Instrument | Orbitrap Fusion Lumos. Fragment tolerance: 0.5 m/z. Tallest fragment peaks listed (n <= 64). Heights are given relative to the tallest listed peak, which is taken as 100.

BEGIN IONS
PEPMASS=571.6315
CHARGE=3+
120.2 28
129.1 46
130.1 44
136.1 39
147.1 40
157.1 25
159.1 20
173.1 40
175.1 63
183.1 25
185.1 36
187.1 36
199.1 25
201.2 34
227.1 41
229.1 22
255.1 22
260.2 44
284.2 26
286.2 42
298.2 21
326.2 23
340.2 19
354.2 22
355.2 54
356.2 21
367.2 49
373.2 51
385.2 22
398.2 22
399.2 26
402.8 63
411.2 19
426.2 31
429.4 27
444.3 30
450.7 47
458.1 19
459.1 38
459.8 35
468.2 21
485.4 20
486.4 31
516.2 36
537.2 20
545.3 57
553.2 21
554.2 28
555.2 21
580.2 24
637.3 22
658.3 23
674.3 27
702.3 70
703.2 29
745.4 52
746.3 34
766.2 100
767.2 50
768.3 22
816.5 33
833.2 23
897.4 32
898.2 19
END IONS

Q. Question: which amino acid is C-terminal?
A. Lysine, symbol K.

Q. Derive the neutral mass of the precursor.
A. Computed: 1711.873 Da. Method: (m/z − 1.00728) × 3.

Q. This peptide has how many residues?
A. 15 residues in total.

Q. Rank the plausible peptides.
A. RM(+15.99)FEGEMASLTAILK [0.99]

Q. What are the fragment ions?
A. y1 147.1, y2 260.2, y3 373.2, y3++ 187.1, y4 444.3, y5 545.3, y6 658.3, y7 745.4, y8 816.5, b4 580.2, b5 637.3, b6 766.2, b7 897.4, a1 or y1-H2O 129.1, b6 M+1 767.2, b7 M+1 898.2

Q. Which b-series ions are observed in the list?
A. b4, b5, b6 and b7.